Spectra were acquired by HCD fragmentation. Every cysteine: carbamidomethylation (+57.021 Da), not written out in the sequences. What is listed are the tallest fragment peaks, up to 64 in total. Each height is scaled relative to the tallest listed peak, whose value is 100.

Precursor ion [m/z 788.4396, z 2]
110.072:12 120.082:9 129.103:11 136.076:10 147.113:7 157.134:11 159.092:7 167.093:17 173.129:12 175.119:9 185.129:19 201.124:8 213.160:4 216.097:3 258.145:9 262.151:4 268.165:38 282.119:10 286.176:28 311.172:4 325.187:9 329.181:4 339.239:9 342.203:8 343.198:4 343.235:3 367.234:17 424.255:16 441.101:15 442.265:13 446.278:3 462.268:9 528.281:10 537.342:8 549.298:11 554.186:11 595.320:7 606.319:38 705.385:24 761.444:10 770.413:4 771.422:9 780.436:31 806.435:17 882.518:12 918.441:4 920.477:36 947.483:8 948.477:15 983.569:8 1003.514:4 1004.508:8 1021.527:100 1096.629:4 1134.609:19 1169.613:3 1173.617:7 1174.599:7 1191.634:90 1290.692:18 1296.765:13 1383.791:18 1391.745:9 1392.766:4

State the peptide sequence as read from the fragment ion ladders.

Charge 2+ and m/z 788.4396 put the neutral mass of the precursor at 1574.865 Da.

From the C-terminus, the y series, with water plus one proton (19.018) as its origin:
y1 175.119: +156.101 = R
y2 262.151: +87.032 = S
y4 462.268: +200.117 = possibly L/I + S, or T + V
y5 549.298: +87.030 = S
y6 606.319: +57.021 = G
y7 705.385: +99.066 = V
y8 806.435: +101.050 = T
y9 920.477: +114.042 = N
y10 1021.527: +101.050 = T
y11 1134.609: +113.082 = L/I
y12 1191.634: +57.025 = G
y13 1290.692: +99.058 = V
y14 1391.745: +101.053 = T
What remains between the final y ion and the whole peptide (MH+)? 184.13 = possibly A + L/I

b ladder, starting at 1.007 for a proton, read from the N-terminus:
b2 185.129: +184.122 = possibly A + L/I
b3 286.176: +101.047 = T
b ion 442.265: +156.089 = possibly R, or G + V

Partial sequence: <184.122>TVGLTNTVGS<200.117>SR. Mass does not tell L from I, so L stands for either.

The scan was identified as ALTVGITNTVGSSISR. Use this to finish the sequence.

- AL: calculated 184.121, observed 184.122
- SI: calculated 200.116, observed 200.117
Whole peptide: calculated 1574.863 Da, measured 1574.865.

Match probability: 99%
Interpreted peaks:
157.13	a2
173.13	int TV-CO
175.12	y1
185.13	b2
201.12	int TV
216.10	int TN
258.15	int TVG
262.15	y2
268.17	b3-H2O
286.18	b3
311.17	int ITN-H2O
329.18	int ITN
367.23	b4-H2O
424.26	b5-H2O
442.27	b5
462.27	y4
537.34	b6-H2O
549.30	y5
606.32	y6
705.39	y7
806.44	y8
920.48	y9
1003.51	y10-H2O
1004.51	y10-NH3
1021.53	y10
1134.61	y11
1173.62	y12-H2O
1174.60	y12-NH3
1191.63	y12
1290.69	y13
1391.75	y14